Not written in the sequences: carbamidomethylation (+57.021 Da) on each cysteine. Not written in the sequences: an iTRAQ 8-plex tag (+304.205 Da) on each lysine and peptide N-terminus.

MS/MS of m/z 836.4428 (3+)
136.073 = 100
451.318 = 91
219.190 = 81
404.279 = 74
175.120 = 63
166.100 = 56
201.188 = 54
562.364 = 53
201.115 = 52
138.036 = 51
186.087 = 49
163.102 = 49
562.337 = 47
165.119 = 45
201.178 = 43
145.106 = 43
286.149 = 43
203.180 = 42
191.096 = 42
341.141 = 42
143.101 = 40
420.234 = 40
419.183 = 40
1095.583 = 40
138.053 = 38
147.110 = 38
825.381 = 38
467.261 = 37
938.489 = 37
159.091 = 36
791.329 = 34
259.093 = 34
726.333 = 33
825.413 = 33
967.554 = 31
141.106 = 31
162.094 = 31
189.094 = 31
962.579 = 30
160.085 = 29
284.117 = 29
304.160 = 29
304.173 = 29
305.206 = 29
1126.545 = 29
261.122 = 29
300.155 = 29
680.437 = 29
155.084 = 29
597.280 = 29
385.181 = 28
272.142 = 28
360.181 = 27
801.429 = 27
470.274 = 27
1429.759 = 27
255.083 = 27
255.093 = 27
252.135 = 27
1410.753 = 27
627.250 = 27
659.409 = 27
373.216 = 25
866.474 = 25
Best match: VTGPPPNEATISTIVEMGFSR (0.90)
Modifications: only the fixed ones
Chemical formula: C103[13C]7H179N28[15N]O35S
Matched intensity: 14%
Bond coverage: 9 of 20
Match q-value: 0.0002
Measured neutral mass: 2506.307 Da
Residues the ladder does not order: T2-P4, P5-N7, E8-I11, S12-T13, M17-S20
Fragment ions:
m/z 175.120: y1
m/z 404.279: b1
m/z 597.280: y5
m/z 659.409: b4
m/z 726.333: y6
m/z 825.381: y7
m/z 938.489: y8
m/z 967.554: b7
m/z 1126.545: y10

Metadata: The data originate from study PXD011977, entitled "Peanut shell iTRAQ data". The sample is from Arachis hypogaea. Conditions of this sample: run type: fraction series; material: shell; extract: high-pH reversed-phase peptide fraction; itraq channels: mixed treatment conditions. Cleaved with trypsin. The measurements were made on TripleTOF 5600.